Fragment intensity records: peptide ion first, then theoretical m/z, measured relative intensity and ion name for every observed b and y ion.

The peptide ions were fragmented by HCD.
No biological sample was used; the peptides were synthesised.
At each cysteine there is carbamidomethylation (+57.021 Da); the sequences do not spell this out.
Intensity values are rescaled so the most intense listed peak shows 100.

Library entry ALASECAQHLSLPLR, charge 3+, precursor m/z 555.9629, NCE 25
175.119 1 y1
185.128 19 b2
193.132 1 y3++
256.166 4 b3
288.203 1 y2
343.198 1 b4
385.256 3 y3
418.261 1 y7++
472.240 1 b5
482.290 1 y8++
484.716 1 b9++
498.340 1 y4
517.809 1 y9++
541.258 1 b10++
584.774 1 b11++
585.372 3 y5
597.824 7 y10++
632.271 1 b6
662.346 8 y11++
698.456 2 y6
703.308 1 b7
705.862 36 y12++
741.380 100 y13++
746.385 1 b14++
797.922 2 y14++
831.367 1 b8
835.515 2 y7
963.573 1 y8
968.425 1 b9
1034.611 1 y9
1194.641 1 y10
1323.684 1 y11

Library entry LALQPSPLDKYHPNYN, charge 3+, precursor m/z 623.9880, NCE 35
133.061 10 y1
185.128 100 b2
296.124 15 y2
298.213 17 b3
410.167 4 y3
426.271 5 b4
507.220 63 y4
582.278 2 y9++
630.804 48 y10++
644.279 12 y5
674.320 10 y11++
722.846 15 y12++
843.418 2 y14++
935.437 13 y7
1050.464 20 y8
1163.548 7 y9
1260.601 16 y10
1347.633 4 y11
1444.686 11 y12

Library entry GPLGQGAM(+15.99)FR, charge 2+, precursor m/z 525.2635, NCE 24
155.081 52 b2
175.119 4 y1
268.166 30 b3
322.187 4 y2
325.187 14 b4
363.174 2 y6++
391.684 1 y7++
448.226 7 y8++
453.246 15 b5
469.223 6 y3
496.753 26 y9++
510.267 3 b6
540.260 9 y4
581.304 2 b7
597.281 72 y5
725.340 29 y6
728.340 1 b8
782.361 100 y7
875.408 2 b9
895.445 30 y8

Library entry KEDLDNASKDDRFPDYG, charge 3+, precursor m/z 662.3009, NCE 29
239.103 53 y2
258.145 10 b2
301.145 2 b5++
354.130 3 y3
358.167 6 b6++
373.172 16 b3
393.685 5 b7++
451.182 32 y4
486.256 7 b4
556.754 19 y9++
558.762 14 b10++
598.251 8 y5
600.270 20 y10++
601.283 35 b5
616.276 10 b11++
635.789 11 y11++
692.810 44 y12++
694.326 10 b12++
715.326 23 b6
750.323 20 y13++
754.352 25 y6
767.860 20 b13++
786.363 20 b7
806.866 26 y14++
816.387 5 b14++
864.379 72 y15++
869.379 37 y7
873.395 17 b8
873.900 60 b15++
928.900 100 y16++
955.432 3 b16++
984.406 72 y8
1112.501 23 y9
1199.533 19 y10
1270.570 5 y11

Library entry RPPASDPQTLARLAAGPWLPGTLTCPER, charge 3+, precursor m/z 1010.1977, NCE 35
175.119 43 y1
254.161 7 b2
401.214 6 y3
422.251 5 b4
509.283 6 b5
624.310 100 b6
645.849 7 b12++
801.939 5 b16++
849.421 6 b8
933.446 6 y8
943.505 6 b18++
950.469 5 b9
1000.047 6 b19++
1030.499 32 y9
1143.583 8 y10
1203.142 66 y22++
1426.715 7 y12
1436.742 6 y27++
1483.736 6 y13

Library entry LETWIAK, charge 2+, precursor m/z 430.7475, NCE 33
147.113 63 y1
218.150 21 y2
243.134 100 b2
331.234 16 y3
517.313 10 y4
618.361 43 y5
747.404 25 y6

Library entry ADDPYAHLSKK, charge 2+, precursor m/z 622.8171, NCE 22
147.113 7 y1
187.071 2 b2
275.208 1 y2
302.098 7 b3
362.240 4 y3
423.745 1 y7++
472.272 85 y8++
475.324 3 y4
529.785 100 y9++
549.764 2 b10++
587.299 3 y10++
612.383 6 y5
633.251 4 b6
683.420 4 y6
770.310 3 b7
846.483 3 y7
883.394 5 b8
943.536 12 y8
970.427 3 b9
1058.563 1 y9
1098.521 8 b10

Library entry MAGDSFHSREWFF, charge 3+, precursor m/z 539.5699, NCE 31
166.086 26 y1
203.085 18 b2
313.155 23 y2
499.234 1 y3
504.738 23 y7++
559.738 5 b10++
578.272 8 y8++
621.788 18 y9++
652.777 5 b11++
679.302 7 y10++
707.812 56 y11++
743.331 100 y12++
784.378 8 y5
871.410 38 y6
1008.469 28 y7
1155.537 5 y8

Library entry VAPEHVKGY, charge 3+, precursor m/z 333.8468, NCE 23
171.113 14 b2
182.081 2 y1
239.103 6 y2
302.166 6 y5++
366.687 2 y6++
367.198 9 y3
397.208 1 b4
415.214 100 y7++
450.732 57 y8++
466.266 4 y4
603.325 13 y5
732.367 6 y6